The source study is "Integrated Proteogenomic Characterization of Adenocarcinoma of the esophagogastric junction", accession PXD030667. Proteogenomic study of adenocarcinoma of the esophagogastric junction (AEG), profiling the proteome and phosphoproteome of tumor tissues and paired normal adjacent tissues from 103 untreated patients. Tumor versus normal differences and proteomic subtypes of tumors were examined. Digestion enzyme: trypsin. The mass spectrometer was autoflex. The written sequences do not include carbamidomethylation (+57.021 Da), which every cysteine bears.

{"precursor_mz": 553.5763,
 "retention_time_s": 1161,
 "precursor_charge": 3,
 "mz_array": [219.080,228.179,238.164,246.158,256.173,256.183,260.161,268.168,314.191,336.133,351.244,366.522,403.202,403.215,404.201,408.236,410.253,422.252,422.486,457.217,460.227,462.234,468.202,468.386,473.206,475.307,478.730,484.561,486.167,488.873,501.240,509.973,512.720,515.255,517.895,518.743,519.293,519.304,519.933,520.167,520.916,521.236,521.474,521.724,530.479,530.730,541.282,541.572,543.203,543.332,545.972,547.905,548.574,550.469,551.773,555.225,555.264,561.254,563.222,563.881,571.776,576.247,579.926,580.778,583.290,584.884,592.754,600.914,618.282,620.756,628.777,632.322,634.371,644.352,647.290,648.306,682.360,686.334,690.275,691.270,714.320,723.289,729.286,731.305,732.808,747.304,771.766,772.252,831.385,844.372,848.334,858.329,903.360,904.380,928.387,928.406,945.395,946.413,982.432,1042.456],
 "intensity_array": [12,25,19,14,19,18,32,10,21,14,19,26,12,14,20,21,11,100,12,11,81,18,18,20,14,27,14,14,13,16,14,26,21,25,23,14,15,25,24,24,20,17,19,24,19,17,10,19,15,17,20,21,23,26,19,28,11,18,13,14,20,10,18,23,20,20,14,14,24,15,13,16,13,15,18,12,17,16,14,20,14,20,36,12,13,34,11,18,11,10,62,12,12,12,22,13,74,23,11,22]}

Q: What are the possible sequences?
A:
  RVPS[Phospho]PPPTGDDGGGGGR [99%]

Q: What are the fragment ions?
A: 403.20: y5; 460.23: y6; 690.28: y8; 747.30: y9; 848.33: y10; 945.40: y11; 473.21: y11++; 1042.46: y12; 521.72: y12++; 256.17: b2; 714.32: b6; 628.78: b12++; 729.29: y9-H2O; 928.39: y11-NH3; 512.72: y12-H2O++; 561.25: y13-H2O++; 238.16: b2-H2O; 422.25: b4-H3PO4; 519.30: b5-H3PO4; 260.16: b5-H3PO4++; 228.18: a2; 686.33: a6; 520.92: p-H3PO4+++; 547.91: p-NH3+++; 468.20: internal-PPTGD; 543.20: internal-PTGDDG

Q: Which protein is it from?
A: Lipopolysaccharide-responsive and beige-like anchor protein (LRBA, P50851), residues 7 to 23.

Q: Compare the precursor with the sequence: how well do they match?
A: Error in ppm: -8.4 (calculated m/z 553.5809).